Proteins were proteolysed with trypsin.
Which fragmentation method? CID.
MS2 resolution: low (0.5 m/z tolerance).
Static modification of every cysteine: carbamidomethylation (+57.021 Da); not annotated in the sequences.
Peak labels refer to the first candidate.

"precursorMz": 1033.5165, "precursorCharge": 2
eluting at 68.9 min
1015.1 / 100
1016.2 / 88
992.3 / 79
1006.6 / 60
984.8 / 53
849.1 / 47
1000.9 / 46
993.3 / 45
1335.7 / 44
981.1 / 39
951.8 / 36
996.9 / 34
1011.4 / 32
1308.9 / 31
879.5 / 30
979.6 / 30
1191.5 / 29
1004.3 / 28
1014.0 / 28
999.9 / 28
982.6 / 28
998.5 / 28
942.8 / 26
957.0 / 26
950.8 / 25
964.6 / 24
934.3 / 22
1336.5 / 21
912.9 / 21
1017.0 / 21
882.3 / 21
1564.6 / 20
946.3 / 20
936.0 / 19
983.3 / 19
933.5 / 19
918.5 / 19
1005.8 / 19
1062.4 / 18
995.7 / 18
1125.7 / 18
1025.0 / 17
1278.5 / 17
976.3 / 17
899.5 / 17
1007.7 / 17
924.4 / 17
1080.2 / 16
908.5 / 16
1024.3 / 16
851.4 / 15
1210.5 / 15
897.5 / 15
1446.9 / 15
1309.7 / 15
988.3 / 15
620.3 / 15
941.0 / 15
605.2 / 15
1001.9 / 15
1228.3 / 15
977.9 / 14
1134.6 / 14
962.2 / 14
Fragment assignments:
* 620.3 = y5
* 933.5 = y8 +VDV
* 1134.6 = y10 +SN
* 1191.5 = y11 +G
* 1278.5 = y12 +S
* 1335.7 = y13 +G
* 912.9 = y17^2
* 1336.5 = y13 M+1
Sequences that fit:
- AGIFNDLGSGSNVDVCVITK - 90%
Modified residues: only the fixed ones
Elemental formula: C88H144N24O31S
Backbone bonds with an ion: 7 of 19
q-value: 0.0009
Neutral mass: 2065.018 Da